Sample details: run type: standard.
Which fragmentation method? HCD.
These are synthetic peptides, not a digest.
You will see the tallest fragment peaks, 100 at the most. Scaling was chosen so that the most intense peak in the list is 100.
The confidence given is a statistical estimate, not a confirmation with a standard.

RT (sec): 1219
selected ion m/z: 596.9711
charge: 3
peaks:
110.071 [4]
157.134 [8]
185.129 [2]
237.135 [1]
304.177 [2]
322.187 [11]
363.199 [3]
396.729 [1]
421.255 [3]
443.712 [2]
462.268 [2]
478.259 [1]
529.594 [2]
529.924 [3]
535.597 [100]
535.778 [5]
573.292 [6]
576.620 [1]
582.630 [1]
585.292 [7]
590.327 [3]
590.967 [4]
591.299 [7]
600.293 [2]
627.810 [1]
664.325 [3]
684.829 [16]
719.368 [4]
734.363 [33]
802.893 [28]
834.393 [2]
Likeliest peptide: AIHVNRTYDEQVTSR [99%]
Theoretical neutral mass: 1787.8915 Da | Order not shown by the fragments: R6-T7, T13-R15
Identified fragments:
  110.071 imm(H)
  157.134 a2
  185.129 b2
  237.135 int. HV
  304.177 b3-H2O
  322.187 b3
  363.199 y3
  396.729 b7^2
  421.255 b4
  462.268 y4
  478.259 b8^2
  535.597 y13^3
  535.778 b9^2
  573.292 y14^3
  590.327 y5
  590.967 precursor-H2O^3
  591.299 precursor-NH3^3
  600.293 b10^2
  627.810 y10^2
  664.325 b11^2
  684.829 y11^2
  719.368 y6
  734.363 y12^2
  802.893 y13^2
  834.393 y7